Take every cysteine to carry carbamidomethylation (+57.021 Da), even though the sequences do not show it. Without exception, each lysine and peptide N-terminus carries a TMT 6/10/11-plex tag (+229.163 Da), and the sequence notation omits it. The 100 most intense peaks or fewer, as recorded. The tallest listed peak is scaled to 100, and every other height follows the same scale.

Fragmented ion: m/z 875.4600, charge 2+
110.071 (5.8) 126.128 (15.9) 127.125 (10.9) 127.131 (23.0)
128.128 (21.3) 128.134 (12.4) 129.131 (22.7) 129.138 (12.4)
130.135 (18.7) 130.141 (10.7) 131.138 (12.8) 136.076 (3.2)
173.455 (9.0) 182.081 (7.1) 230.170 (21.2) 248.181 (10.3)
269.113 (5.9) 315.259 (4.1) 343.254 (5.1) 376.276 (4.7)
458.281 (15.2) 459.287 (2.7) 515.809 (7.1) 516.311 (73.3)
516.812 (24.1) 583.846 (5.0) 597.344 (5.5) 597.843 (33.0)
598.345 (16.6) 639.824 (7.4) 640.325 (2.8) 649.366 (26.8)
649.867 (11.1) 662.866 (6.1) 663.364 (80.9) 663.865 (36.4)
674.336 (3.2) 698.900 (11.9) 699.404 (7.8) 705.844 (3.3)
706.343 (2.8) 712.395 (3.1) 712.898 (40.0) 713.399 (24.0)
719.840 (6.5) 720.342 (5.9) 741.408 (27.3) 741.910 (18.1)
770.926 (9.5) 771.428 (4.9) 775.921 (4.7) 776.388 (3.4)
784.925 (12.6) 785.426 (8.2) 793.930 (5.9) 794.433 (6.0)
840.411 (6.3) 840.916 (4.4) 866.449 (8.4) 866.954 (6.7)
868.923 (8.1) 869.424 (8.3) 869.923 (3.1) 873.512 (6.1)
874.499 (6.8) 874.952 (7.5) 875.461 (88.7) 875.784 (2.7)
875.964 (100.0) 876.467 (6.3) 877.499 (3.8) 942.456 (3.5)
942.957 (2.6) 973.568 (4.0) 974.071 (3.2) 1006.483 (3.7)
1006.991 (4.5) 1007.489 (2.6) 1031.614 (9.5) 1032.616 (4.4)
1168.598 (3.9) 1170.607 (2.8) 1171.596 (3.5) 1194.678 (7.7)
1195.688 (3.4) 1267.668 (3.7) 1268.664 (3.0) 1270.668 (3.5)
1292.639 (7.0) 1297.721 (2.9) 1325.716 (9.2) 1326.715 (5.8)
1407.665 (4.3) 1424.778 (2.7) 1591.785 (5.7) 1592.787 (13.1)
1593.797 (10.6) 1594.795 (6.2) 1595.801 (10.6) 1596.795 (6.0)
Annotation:
| m/z | ion |
|---|---|
| 126.128 | reporter ion |
| 127.125 | reporter ion |
| 127.131 | reporter ion |
| 128.128 | reporter ion |
| 128.134 | reporter ion |
| 129.131 | reporter ion |
| 129.138 | reporter ion |
| 130.135 | reporter ion |
| 130.141 | reporter ion |
| 131.138 | reporter ion |
| 136.076 | Y immonium |
| 182.081 | y1 |
| 230.170 | tag ion |
| 269.113 | y2 |
| 315.259 | a1 |
| 343.254 | b1 |
| 458.281 | b2 |
| 459.287 | b2+i |
| 516.311 | b5²⁺ |
| 516.812 | b5²⁺+i |
| 597.843 | b6²⁺ |
| 598.345 | b6²⁺+i |
| 663.364 | b7²⁺ |
| 663.865 | b7²⁺+i |
| 712.898 | b8²⁺ |
| 713.399 | b8²⁺+i |
| 741.408 | b9²⁺ |
| 741.910 | b9²⁺+i |
| 775.921 | b10-H2O²⁺ |
| 784.925 | b10²⁺ |
| 785.426 | b10²⁺+i |
| 866.449 | p-H2O²⁺ |
| 866.954 | p-H2O²⁺+i |
| 875.461 | p²⁺ |
| 875.964 | p²⁺+i |
| 876.467 | p²⁺+2i |
| 1031.614 | b5 |
| 1032.616 | b5+i |
| 1194.678 | b6 |
| 1195.688 | b6+i |
| 1292.639 | y9 |
| 1297.721 | a7 |
| 1325.716 | b7 |
| 1326.715 | b7+i |
| 1407.665 | y10 |
| 1424.778 | b8 |
Plausible peptides:
1. IDKTDYMVGSY (0.99)
Mods: only the fixed ones | Elemental formula: C73[13C]8H126N14[15N]2O24S | Monoisotopic mass: 1748.9061 Da | Source protein: Rho GDP-dissociation inhibitor 1 (ARHGDIA, P52565) | Location: 139-149 | Specificity: one end was not made by the enzyme | Residues the ladder does not order: K3-D5

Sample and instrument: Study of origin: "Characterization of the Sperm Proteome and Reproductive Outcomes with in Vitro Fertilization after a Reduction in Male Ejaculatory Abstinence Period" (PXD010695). The sample material stems from Homo sapiens. Sample details: material: sperm from semen; clinical group: normal. The proteins were cleaved with trypsin. Acquisition: HCD on Orbitrap Fusion.